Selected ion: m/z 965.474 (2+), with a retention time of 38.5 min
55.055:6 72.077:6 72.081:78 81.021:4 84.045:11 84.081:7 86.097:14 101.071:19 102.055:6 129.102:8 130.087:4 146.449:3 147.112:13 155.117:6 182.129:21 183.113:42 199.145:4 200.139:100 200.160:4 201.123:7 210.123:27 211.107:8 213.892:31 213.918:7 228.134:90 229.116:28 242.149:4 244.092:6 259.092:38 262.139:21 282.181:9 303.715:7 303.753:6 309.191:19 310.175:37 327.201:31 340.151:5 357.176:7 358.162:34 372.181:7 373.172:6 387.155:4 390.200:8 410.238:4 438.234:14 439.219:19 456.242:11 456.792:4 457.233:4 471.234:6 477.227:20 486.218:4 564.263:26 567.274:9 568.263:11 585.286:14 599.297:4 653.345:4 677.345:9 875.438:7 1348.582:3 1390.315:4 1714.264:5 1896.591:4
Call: QVVEEINQDPTLSSQDK
Match confidence: high
Calculated mass: 1928.9327 Da
Matched intensity: 82%
Cleavages seen: 11 of 16
Observed mass: 1928.933 Da
Stretches of unproven order: Q1-V2, I6-D9, P10-T11
Assignments: [(72.081, "imm(V)"), (84.045, "imm(E-H2O)"), (84.081, "imm(K-NH3)"), (86.097, "imm(L/I)"), (101.071, "a1"), (102.055, "imm(E)"), (129.102, "y1-H2O"), (130.087, "y1-NH3"), (147.112, "y1"), (183.113, "internal-LS-H2O"), (199.145, "internal-VV"), (200.139, "a2"), (201.123, "internal-LS"), (210.123, "b2-H2O"), (211.107, "b2-NH3"), (228.134, "b2"), (229.116, "internal-VE"), (244.092, "internal-QD"), (259.092, "internal-EE"), (262.139, "y2"), (309.191, "b3-H2O"), (310.175, "b3-NH3"), (327.201, "b3"), (340.151, "internal-VEE-H2O"), (357.176, "internal-EIN"), (358.162, "internal-VEE"), (372.181, "y3-H2O"), (373.172, "y3-NH3"), (390.200, "y3"), (439.219, "b4-NH3"), (456.242, "b4"), (477.227, "y4"), (486.218, "internal-EEIN"), (564.263, "y5"), (567.274, "b5-H2O"), (568.263, "b5-NH3"), (585.286, "b5"), (677.345, "y6"), (875.438, "y8")]

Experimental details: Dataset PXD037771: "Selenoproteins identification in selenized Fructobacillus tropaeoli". Species: Fructobacillus tropaeoli. Conditions of this sample: strain: CRL 2034; material: cell-free extract; medium: MRSf; time: 24 h growth; extract: size-exclusion chromatography selenium peak fraction, trypsin digest. The digestion used trypsin. The instrument was Q Exactive HF, and the fragmentation method was HCD.